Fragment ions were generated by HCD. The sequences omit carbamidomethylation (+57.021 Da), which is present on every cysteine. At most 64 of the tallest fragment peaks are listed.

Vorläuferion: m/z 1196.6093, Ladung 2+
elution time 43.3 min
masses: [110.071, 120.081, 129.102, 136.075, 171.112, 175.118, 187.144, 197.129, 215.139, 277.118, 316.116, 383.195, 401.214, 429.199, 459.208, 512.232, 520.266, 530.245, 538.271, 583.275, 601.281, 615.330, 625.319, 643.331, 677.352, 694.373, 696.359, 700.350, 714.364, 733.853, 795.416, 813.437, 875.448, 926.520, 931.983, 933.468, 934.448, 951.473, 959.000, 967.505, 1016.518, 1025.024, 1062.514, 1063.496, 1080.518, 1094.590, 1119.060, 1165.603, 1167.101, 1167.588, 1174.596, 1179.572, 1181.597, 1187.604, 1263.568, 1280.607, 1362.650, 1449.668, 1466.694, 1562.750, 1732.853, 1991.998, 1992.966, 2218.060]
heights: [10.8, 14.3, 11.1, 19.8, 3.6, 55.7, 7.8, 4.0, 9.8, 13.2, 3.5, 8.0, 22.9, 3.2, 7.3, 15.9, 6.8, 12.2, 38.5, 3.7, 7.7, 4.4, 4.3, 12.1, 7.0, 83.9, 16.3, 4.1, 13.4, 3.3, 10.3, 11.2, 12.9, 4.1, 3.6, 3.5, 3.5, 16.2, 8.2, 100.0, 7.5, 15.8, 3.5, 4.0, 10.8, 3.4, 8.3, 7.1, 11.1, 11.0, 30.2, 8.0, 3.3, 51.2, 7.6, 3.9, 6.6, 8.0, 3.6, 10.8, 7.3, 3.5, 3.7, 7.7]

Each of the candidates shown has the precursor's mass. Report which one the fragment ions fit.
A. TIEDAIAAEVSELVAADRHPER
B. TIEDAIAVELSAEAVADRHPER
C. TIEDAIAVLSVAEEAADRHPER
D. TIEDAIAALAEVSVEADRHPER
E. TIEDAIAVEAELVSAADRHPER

C fits best.

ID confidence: firm
Peak annotations:
ion	m/z
imm(H)	110.071
internal AV	171.112
y(1)	175.118
a(2)	187.144
b(2)-H2O	197.129
b(2)	215.139
internal EDA	316.116
y(3)	401.214
internal IEDA	429.199
b(4)	459.208
b(5)-H2O	512.232
y(4)-H2O	520.266
b(5)	530.245
y(4)	538.271
a(6)	615.330
b(6)-H2O	625.319
b(6)	643.331
y(5)-NH3	677.352
y(5)	694.373
b(7)-H2O	696.359
b(7)	714.364
y(13)++	733.853
b(8)-H2O	795.416
b(8)	813.437
y(16)++	875.448
b(9)	926.520
y(17)++	931.983
y(8)-H2O	933.468
y(8)-NH3	934.448
y(8)	951.473
y(18)-NH3++	959.000
y(18)++	967.505
y(19)++	1025.024
y(9)-H2O	1062.514
y(9)-NH3	1063.496
y(9)	1080.518
prec-H2O++	1187.604
y(11)-NH3	1263.568
y(11)	1280.607
y(12)-NH3	1362.650
y(13)-NH3	1449.668
y(13)	1466.694
y(14)-NH3	1562.750
y(16)-NH3	1732.853
b(19)	1991.998